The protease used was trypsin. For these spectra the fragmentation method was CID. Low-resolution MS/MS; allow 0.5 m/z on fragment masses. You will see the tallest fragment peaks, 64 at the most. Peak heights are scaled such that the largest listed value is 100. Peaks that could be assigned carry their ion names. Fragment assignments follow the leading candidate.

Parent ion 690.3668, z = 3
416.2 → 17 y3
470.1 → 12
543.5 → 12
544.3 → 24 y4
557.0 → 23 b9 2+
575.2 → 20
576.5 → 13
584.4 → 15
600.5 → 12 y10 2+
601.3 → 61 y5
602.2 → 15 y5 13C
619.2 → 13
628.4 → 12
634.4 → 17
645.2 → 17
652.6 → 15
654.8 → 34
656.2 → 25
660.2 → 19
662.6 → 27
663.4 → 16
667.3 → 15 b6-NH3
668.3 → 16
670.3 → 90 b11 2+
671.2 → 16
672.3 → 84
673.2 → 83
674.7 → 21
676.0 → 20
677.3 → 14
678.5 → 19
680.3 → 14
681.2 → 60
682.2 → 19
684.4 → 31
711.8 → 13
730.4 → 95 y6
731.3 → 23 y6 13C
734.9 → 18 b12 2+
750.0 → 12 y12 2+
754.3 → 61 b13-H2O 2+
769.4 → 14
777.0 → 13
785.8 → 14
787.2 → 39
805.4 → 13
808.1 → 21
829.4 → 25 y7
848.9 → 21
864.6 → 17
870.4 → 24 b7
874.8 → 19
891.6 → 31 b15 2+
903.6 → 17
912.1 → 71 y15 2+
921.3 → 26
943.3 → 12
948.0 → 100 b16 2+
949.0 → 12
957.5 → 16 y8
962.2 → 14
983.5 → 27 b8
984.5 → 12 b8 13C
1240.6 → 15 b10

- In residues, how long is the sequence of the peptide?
  It has 17 residues.

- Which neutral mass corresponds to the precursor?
  By the relation M = (m/z − 1.00728) × 3, M is 2068.079 Da.

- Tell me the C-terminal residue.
  Arginine, symbol R.

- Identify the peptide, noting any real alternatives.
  {"M[Oxidation]VPLNIWLEQVEGQQLR": "99%"}

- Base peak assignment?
  The annotation at m/z 948.0 is b16 2+, which stands for the first 16 residues (MVPLNIWLEQVEGQQL), charge 2+.